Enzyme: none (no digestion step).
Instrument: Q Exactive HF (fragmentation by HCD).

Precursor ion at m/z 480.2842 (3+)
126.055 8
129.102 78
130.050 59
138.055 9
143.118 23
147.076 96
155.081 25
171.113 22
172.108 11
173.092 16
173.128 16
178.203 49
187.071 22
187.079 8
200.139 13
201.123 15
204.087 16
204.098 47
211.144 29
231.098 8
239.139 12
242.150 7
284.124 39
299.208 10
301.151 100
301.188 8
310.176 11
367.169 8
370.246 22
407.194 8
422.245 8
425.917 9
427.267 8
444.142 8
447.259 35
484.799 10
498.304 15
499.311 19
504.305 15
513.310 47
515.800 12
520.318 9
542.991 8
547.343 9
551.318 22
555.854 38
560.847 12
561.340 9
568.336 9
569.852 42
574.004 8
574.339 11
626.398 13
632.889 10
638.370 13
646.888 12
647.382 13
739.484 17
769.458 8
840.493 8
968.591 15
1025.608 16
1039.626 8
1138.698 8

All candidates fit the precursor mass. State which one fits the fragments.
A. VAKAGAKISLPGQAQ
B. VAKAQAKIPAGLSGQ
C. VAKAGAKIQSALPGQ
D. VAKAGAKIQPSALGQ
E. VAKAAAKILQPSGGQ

Answer: C
Compare the matched b and y ions: 10 for A, 7 for B, 15 for C, 10 for D and 6 for E.

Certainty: 0.99
Fragment assignments: 130.050 (y1-NH3), 143.118 (a2), 147.076 (y1), 155.081 (int. PG), 171.113 (b2), 187.071 (y2-NH3), 200.139 (int. AK), 204.098 (y2), 211.144 (int. LP), 242.150 (int. IQ), 284.124 (y3-NH3), 299.208 (b3), 301.151 (y3), 370.246 (b4), 427.267 (b5), 447.259 (y14+++), 498.304 (b6), 504.305 (b11-H2O++), 513.310 (b11++), 560.847 (b12-H2O++), 561.340 (b12-NH3++), 569.852 (b12++), 626.398 (b7), 638.370 (b14-NH3++), 646.888 (b14++), 739.484 (b8), 1025.608 (b11), 1138.698 (b12)